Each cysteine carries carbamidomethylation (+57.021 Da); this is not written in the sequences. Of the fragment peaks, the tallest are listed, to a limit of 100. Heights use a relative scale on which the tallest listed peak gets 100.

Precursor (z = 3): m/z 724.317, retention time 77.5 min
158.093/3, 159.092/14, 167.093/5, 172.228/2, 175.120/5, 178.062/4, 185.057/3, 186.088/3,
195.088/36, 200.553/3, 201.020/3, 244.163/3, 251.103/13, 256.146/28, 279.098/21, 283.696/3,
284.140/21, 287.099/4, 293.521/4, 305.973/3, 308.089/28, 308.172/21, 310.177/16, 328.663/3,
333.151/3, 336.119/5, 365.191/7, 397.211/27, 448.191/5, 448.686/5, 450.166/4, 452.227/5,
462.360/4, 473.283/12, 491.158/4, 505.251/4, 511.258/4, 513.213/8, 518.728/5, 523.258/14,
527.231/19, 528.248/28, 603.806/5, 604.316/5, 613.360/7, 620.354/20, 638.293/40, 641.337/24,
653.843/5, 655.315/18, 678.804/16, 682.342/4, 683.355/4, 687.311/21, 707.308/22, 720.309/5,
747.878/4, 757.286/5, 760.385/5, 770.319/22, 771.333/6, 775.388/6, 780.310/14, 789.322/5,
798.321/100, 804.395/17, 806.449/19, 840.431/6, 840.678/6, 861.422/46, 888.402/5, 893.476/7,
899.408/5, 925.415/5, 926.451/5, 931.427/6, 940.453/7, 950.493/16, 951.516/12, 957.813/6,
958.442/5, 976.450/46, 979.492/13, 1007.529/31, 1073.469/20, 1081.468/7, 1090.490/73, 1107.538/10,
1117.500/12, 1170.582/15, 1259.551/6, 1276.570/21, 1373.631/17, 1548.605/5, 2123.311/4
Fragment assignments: {"Imm-W": 159.092, "a_2": 167.093, "b_2": 195.088, "int SY": 251.103, "int PW-CO": 256.146, "int PW": 284.140, "int NDG": 287.099, "b_3": 308.172, "y_2": 310.177, "int DGY": 336.119, "b_4": 365.191, "y_3": 397.211, "b_9(2+)": 448.191, "int NDGY": 450.166, "b_5": 452.227, "b_6-H2O": 505.251, "int PWND": 513.213, "b_6": 523.258, "y_4": 528.248, "b_7": 638.293, "y_5": 641.337, "y_11-NH3(2+)": 678.804, "y_11(2+)": 687.311, "b_14-NH3(2+)": 757.286, "b_8-H2O": 780.310, "b_8": 798.321, "y_6": 804.395, "y_7": 861.422, "y_8-H2O": 958.442, "y_8": 976.450, "y_9-NH3": 1073.469, "b_10": 1081.468, "y_9": 1090.490, "y_10-NH3": 1259.551, "y_10": 1276.570, "y_11": 1373.631}
Suggested sequence: GHIGSADCPWNDGYLMSYK
Reliability: high
Alternative assignments: nothing close
Chemical formula: C95H135N25O30S2
Calculated mass: 2169.9248 Da
Explained intensity: 60%
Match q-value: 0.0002
Source protein: Peptidase M12B domain-containing protein (IscW_ISCW023638, B7QM92)
Residues whose order the peaks leave open: G1-H2, Y18-K19

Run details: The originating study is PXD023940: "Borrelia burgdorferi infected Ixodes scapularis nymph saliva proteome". Sample details: organism: Ixodes scapularis; material: saliva. The sample was digested using trypsin. Data were collected on Q Exactive.